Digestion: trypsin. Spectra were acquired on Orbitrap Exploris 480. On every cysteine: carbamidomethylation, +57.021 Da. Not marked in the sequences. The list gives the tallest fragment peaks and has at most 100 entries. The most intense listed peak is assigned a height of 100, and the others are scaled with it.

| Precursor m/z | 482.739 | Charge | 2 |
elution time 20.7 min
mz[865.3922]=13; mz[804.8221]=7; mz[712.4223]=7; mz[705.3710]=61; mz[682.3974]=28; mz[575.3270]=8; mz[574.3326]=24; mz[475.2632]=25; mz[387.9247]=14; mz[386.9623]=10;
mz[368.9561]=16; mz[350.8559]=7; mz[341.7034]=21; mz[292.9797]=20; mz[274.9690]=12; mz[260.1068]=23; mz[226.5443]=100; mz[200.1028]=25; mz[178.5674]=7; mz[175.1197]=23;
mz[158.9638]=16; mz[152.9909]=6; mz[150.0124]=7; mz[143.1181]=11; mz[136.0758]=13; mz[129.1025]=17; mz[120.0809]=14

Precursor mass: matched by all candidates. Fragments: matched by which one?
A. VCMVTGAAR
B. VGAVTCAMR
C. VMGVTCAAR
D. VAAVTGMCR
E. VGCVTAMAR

A, i.e. VCMVTGAAR. b and y ions that find a matching peak: 5 for A, 2 for B, 2 for C, 2 for D and 2 for E.

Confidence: 99%
Peak identities:
- y1, 175.1197
- y5, 475.2632
- y6, 574.3326
- y7, 705.3710
- b2, 260.1068
- int. GAA, 200.1028